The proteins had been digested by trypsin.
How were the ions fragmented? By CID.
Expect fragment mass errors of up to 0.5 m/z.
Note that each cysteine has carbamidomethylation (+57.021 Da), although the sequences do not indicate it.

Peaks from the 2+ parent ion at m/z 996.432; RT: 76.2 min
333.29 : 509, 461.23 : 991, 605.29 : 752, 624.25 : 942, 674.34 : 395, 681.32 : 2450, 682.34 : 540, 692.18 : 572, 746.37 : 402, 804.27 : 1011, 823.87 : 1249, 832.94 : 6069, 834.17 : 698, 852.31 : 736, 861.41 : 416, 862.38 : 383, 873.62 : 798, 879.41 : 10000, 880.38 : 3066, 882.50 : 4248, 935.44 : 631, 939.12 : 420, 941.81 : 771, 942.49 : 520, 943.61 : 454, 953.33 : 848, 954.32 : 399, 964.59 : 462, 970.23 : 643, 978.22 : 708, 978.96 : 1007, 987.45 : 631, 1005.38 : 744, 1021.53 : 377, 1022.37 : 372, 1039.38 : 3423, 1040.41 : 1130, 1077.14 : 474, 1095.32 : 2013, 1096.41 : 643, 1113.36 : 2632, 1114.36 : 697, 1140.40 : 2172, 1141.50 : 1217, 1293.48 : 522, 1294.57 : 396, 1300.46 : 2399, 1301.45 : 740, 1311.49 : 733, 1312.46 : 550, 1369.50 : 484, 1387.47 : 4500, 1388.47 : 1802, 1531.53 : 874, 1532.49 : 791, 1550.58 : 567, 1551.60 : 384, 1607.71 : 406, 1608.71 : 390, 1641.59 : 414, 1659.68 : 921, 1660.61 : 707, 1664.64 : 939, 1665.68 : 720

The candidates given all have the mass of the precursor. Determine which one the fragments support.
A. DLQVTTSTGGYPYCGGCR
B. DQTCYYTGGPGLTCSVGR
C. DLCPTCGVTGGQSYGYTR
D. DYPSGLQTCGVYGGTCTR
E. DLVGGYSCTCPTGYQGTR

It is E, DLVGGYSCTCPTGYQGTR.

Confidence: 0.99
Assignments: y4 (461.23); b6 (605.29); y5 (624.25); b7-H2O (674.34); y6 (681.32); y6+i (682.34); b7 (692.18); y14^2 (804.27); y15-H2O^2 (823.87); y15^2 (832.94); b8 (852.31); y8-H2O (861.41); y8 (879.41); y8+i (880.38); y16^2 (882.50); b9-H2O (935.44); b9 (953.33); b9+i (954.32); precursor-H2O^2 (987.45); y9-H2O (1021.53); y9 (1039.38); y9+i (1040.41); b10-H2O (1095.32); b10-H2O+i (1096.41); b10 (1113.36); b10+i (1114.36); y10 (1140.40); y10+i (1141.50); b12-H2O (1293.48); b12-H2O+i (1294.57); y11 (1300.46); y11+i (1301.45); b12 (1311.49); b12+i (1312.46); y12-H2O (1369.50); y12 (1387.47); y12+i (1388.47); b14 (1531.53); y13 (1550.58); y13+i (1551.60); y14 (1607.71); y14+i (1608.71); b15-H2O (1641.59); b15 (1659.68); b15+i (1660.61); y15 (1664.64); y15+i (1665.68)